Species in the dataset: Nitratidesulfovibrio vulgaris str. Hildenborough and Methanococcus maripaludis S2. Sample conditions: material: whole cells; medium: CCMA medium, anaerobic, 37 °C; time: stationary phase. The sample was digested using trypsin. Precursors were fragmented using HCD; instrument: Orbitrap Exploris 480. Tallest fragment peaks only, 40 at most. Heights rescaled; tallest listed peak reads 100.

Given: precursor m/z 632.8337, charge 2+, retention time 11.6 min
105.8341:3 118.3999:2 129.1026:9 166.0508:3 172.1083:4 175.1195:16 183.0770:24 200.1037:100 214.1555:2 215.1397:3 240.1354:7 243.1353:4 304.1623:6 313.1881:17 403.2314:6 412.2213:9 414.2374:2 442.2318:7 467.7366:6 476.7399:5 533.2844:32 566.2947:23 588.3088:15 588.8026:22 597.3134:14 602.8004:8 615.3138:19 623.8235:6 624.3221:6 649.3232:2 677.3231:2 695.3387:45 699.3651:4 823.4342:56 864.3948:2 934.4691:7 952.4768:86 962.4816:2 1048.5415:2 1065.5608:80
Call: AQIEKEYVER
Match confidence: high, 99%
Also possible: none found
Modifications: none | Elemental formula: C55H89N15O19 | Theoretical neutral mass: 1263.6459 Da | Bond coverage: 9 of 9 | Protein's organism: Nitratidesulfovibrio vulgaris
Annotated peaks:
105.8341 3 none
118.3999 2 none
129.1026 9 none
166.0508 3 none
172.1083 4 a2
175.1195 16 y1
183.0770 24 b2-NH3
200.1037 100 b2
214.1555 2 none
215.1397 3 IE-CO internal
240.1354 7 none
243.1353 4 IE internal
304.1623 6 y2
313.1881 17 b3
403.2314 6 y3
412.2213 9 y6++
414.2374 2 a4
442.2318 7 b4
467.7366 6 y7-H2O++
476.7399 5 y7++
533.2844 32 y8++
566.2947 23 y4
588.3088 15 y9-H2O++
588.8026 22 y9-NH3++
597.3134 14 y9++
602.8004 8 none
615.3138 19 none
623.8235 6 p-H2O++
624.3221 6 p-NH3++
649.3232 2 none
677.3231 2 y5-H2O
695.3387 45 y5
699.3651 4 b6
823.4342 56 y6
864.3948 2 none
934.4691 7 y7-H2O
952.4768 86 y7
962.4816 2 none
1048.5415 2 y8-NH3
1065.5608 80 y8